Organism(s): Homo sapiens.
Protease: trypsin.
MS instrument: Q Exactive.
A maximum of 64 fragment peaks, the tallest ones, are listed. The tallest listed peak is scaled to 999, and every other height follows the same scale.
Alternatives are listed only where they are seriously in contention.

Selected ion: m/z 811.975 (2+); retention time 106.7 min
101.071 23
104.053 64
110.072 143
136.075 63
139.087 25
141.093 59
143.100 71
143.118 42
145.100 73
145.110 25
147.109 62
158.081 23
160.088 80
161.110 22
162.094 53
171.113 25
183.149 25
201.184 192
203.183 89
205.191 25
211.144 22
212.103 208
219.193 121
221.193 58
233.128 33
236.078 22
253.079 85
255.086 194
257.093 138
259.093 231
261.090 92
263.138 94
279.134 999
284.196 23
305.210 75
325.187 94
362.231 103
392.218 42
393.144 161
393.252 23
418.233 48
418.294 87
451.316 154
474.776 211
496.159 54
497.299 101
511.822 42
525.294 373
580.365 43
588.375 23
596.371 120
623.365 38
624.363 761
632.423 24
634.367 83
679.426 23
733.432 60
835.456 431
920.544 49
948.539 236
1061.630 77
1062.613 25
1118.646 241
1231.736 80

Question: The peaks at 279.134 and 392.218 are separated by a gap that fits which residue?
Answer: Spacing 113.084 -> leucine or isoleucine (L/I), residue mass 113.084.

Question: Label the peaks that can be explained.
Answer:
Imm-Y: 136.075
internal-LG-CO: 143.118
internal-LG: 171.113
internal-IP-CO: 183.149
internal-IP: 211.144
internal-PN: 212.103
internal-YV: 263.138
y2: 279.134
internal-LLG: 284.196
cleaved tag: 305.210
internal-PNL: 325.187
b1: 362.231
y3: 392.218
a2: 497.299
b2: 525.294
a3: 596.371
b3: 624.363
b5: 835.456
a6: 920.544
b6: 948.539
b7: 1061.630
b8: 1118.646
b9: 1231.736

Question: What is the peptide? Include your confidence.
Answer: (itraq8)-GYVPNLLGIIPY (99%)